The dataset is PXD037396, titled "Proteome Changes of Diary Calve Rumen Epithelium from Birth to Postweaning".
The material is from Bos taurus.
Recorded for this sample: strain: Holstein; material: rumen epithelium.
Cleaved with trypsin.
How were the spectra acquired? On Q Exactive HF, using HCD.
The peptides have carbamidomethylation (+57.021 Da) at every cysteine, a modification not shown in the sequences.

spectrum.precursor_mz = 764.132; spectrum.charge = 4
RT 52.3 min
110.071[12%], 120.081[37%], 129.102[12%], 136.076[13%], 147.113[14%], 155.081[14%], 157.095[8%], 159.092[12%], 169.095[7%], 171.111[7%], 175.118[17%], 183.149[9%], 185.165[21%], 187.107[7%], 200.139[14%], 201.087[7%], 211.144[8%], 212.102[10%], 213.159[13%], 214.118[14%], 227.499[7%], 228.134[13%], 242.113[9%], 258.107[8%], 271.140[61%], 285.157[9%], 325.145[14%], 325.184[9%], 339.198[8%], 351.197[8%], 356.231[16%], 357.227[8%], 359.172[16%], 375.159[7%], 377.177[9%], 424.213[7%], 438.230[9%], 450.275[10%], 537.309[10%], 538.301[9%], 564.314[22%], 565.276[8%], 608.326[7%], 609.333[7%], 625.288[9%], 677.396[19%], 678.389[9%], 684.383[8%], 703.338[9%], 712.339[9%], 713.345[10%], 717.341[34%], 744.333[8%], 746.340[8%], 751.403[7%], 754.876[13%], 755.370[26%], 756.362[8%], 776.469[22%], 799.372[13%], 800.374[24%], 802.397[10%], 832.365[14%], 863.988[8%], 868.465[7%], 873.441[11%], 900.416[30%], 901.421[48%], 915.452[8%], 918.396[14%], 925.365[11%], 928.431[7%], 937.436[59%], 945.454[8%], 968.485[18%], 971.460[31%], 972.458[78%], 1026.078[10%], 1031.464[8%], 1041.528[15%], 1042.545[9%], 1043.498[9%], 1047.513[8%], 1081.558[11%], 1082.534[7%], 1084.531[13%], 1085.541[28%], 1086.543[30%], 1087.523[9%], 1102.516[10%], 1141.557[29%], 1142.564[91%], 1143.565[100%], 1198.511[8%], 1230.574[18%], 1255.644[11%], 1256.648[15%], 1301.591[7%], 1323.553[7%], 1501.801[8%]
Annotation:
147.113 y1 +K
744.333 y6
918.396 y8 +SS
1031.464 y9 +I
1102.516 y10 +A
1230.574 y12 +GA
1301.591 y13 +A
937.436 y19++
625.288 y19+++
1043.498 y21++ +IV
201.087 b2 +EA
258.107 b3 +G
755.370 b8
968.485 b10 +VN
1081.558 b11 +I
129.102 y1-H2O
928.431 y19-H2O++
1141.557 y23-NH3++
564.314 internal PPGVVN
110.071 imm(H)
120.081 imm(F)
136.076 imm(Y)
Leading candidate: EAGFPPGVVNIVPGYGPTAGAAISSHMDVDK
Probability: 0.90
Mods: none
Molecular formula: C136H209N35O43S
Theoretical neutral mass: 3052.4964 Da
Intensity explained: 22%
From protein: Aldehyde dehydrogenase 1A1 (ALDH1A1, P48644)
Protein's organism: Bos taurus
Neutral mass: 3052.499 Da
Stretches of unproven order: E1-A2, F4-V8, V9-N10, P13-T18, G20-A21, H26-D30
Likely co-fragmented peptide: VGNLGLATSFFNER [z=2] - b2 157.095, y1 175.118, b3 271.140, y5 712.339, y6 799.372, y7 900.416, y8 971.460, y9 1084.531